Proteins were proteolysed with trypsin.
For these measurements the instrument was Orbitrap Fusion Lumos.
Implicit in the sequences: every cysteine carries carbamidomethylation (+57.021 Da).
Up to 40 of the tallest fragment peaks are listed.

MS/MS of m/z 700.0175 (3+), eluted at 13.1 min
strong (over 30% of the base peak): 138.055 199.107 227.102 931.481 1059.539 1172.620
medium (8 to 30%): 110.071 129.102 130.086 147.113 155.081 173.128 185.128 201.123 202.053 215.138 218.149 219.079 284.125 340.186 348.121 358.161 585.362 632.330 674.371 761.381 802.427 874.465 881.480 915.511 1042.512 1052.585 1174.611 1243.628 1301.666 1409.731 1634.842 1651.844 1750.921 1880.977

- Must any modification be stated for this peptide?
  Yes. To report: oxidation on M2.

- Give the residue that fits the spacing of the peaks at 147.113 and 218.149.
  That is a gap of 71.036, so it matches alanine (A) (residue mass 71.037).

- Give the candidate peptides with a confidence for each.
  1. AM(ox)EVEIEDLHLQIDDIAK, confident, 99%

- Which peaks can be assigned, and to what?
  - y1, 147.11
- y2, 218.15
- y6, 674.37
- y7, 802.43
- y8, 915.51
- y12, 1409.73
- y14, 1651.84
- y15, 1750.92
- b2, 219.08
- b3, 348.12
- y1-H2O, 129.10
- y1-NH3, 130.09
- y2-NH3, 201.12
- y11-NH3(2+), 632.33
- y16-H2O(2+), 931.48
- b2-CH4SO, 155.08
- b3-CH4SO, 284.13
- IA internal, 185.13
- EVE internal, 358.16
- Imm-H, 110.07

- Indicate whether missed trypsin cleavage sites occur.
  There are none.

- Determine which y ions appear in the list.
  y1, y2, y6, y7, y8, y12, y14 and y15.